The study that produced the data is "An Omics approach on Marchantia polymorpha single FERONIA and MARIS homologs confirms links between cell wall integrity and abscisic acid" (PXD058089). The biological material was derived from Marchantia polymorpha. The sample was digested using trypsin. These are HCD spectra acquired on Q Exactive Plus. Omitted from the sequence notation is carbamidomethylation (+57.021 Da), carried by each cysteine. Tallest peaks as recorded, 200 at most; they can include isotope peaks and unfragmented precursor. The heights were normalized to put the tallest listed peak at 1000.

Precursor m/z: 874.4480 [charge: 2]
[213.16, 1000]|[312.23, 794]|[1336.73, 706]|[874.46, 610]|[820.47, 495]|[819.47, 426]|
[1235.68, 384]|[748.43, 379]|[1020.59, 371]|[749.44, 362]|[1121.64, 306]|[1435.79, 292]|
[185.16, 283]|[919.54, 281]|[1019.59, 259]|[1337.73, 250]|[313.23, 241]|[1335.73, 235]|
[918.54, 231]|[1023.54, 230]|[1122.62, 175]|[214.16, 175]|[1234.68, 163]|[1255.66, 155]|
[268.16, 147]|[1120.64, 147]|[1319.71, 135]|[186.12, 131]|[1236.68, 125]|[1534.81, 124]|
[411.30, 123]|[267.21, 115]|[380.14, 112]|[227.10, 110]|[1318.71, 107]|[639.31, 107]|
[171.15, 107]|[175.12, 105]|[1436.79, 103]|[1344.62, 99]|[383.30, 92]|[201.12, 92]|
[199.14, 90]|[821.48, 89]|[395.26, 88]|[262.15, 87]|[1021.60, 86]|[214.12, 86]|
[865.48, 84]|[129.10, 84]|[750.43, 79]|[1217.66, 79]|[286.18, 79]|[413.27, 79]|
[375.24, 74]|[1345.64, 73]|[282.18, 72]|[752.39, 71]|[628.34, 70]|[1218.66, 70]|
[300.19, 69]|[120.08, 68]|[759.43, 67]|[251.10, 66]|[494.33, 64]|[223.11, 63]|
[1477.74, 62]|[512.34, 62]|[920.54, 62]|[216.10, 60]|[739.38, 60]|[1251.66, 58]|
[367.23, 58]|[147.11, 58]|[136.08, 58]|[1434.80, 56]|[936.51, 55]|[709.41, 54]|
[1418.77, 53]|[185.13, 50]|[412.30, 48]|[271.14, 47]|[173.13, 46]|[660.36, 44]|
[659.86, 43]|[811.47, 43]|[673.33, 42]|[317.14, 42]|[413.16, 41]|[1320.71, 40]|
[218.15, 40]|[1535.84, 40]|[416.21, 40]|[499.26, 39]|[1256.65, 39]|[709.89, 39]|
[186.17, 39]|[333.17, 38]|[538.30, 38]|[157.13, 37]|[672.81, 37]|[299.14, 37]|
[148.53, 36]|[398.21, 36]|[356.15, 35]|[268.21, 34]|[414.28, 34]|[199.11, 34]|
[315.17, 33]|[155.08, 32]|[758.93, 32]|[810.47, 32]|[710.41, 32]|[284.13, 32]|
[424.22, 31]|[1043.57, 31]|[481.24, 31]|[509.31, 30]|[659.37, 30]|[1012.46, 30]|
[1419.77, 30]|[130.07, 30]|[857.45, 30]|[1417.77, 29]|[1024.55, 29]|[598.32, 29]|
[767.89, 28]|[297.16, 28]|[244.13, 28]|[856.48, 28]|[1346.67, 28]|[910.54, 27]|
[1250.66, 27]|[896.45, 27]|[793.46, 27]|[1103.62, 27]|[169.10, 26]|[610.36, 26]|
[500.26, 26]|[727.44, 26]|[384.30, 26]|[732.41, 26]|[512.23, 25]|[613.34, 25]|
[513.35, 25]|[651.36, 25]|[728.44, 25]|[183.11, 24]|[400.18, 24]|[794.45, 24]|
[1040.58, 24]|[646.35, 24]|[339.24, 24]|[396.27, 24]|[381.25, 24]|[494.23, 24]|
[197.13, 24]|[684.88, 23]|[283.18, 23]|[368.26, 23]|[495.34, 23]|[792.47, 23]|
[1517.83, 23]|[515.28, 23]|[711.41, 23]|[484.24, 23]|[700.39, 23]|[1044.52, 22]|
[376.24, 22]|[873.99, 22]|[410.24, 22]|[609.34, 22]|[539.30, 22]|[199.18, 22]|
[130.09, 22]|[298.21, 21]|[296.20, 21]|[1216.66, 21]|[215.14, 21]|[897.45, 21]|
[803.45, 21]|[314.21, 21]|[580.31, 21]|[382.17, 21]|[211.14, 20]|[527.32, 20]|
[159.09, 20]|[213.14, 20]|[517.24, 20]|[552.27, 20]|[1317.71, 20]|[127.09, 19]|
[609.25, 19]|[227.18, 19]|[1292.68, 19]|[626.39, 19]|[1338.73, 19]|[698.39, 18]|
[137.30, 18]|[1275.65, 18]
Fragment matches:
147.11	y1 +K
424.22	y4 +GGY
552.27	y5 +Q
639.31	y6 +S
752.39	y7 +L
865.48	y8 +L
936.51	y9 +A
1023.54	y10 +S
1122.62	y11 +V
1251.66	y12 +E
1477.74	y14 +PE
739.38	y14^2
767.89	y15^2 +G
214.12	b2 +NV
271.14	b3 +G
129.10	y1-H2O
130.09	y1-NH3
609.25	b6-NH3
186.12	a2
136.08	immonium Y
1024.55	y10 13C
First choice: NVGPEEVSALLSQGGYK - 0.90
Chemical formula: C76H122N20O27
Error: +1.5 ppm
Explained intensity: 9%
Backbone bonds with an ion: 12 of 16
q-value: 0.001
Protein match: Rhodanese domain-containing protein (AXG93_4689s1200, A0A176WL94)
Position in protein: 84-100
Organism: Marchantia polymorpha
Observed mass: 1746.881 Da
Looks chimeric with: VLVVTNTTVAPLYLSR (2+, m/z 873.51): y1 175.12, b2 213.16, y2 262.15, b3 312.23, y3 375.24, b4 411.30, b5 512.34, y4 538.30, b6 626.39, b7 727.44, y6 748.43, y7 819.47, y8 918.54, y9 1019.59, y10 1120.64, y11 1234.68, y12 1335.73, y13 1434.80